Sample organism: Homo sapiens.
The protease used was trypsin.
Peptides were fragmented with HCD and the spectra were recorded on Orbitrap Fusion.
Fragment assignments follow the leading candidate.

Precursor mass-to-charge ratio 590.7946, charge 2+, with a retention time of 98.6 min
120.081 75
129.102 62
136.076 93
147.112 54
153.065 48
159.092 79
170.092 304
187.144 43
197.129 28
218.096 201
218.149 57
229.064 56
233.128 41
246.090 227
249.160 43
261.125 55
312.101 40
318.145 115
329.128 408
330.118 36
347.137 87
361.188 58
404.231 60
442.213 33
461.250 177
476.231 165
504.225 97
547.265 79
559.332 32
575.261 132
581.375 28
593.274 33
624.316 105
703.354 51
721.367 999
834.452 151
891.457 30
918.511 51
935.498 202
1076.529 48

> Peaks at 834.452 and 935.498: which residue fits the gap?
Gap 101.046: threonine (T), residue mass 101.048.

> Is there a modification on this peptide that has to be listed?
No.

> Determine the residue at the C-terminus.
Lysine, written K.

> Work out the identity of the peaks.
147.112	y1 +K
218.149	y2 +A
404.231	y3 +W
461.250	y4 +G
624.316	y5 +Y
721.367	y6 +P
361.188	y6 2+
834.452	y7 +I
935.498	y8 +T
246.090	b2 +NM
347.137	b3 +T
129.102	y1-H2O
229.064	b2-NH3
329.128	b3-H2O
330.118	b3-NH3
442.213	b4-H2O
218.096	a2
233.128	int. PY-CO
261.125	int. PY
318.145	int. PYG
504.225	int. PYGW
575.261	int. PYGWA
136.076	imm. Y
159.092	imm. W

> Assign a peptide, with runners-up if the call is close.
NMTIPYGWAK
Reliability: 0.99